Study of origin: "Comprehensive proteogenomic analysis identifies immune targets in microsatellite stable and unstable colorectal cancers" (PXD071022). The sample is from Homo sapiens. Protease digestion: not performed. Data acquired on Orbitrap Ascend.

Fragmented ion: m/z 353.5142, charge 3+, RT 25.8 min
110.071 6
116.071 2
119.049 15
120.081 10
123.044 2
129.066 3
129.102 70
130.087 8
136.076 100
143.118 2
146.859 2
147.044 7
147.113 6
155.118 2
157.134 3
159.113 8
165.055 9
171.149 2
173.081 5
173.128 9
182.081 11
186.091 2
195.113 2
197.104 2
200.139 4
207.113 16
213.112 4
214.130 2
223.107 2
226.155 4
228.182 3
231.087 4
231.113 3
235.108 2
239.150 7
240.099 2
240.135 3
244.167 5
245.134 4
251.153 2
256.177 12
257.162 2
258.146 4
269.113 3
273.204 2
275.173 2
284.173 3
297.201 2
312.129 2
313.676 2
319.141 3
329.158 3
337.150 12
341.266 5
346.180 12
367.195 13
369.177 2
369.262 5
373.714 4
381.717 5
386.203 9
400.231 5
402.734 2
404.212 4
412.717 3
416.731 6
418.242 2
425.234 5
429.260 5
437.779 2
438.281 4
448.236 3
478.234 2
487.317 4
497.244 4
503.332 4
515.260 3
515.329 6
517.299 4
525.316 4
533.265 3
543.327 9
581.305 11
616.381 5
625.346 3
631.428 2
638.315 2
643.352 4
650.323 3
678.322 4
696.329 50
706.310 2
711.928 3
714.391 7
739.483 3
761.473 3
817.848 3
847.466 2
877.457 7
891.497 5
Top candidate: YAKDGRVSY
How sure: very strong, 99%
Mods: none; Molecular formula: C47H71N13O15; Theoretical neutral mass: 1057.5193 Da; Precursor mass error: +1.4 ppm; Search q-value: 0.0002; Protein match: DNA-directed RNA polymerase, mitochondrial (POLRMT, O00411); Residues: 378-386
Assignments: 136.076 = imm. Y, 182.081 = y1, 207.113 = a2, 235.108 = b2, 269.113 = y2, 329.158 = internal DGR, 346.180 = b6++, 400.231 = internal GRVS, 412.717 = y7++, 448.236 = y8++, 478.234 = b4, 581.305 = y5, 678.322 = y6-H2O, 696.329 = y6, 877.457 = b8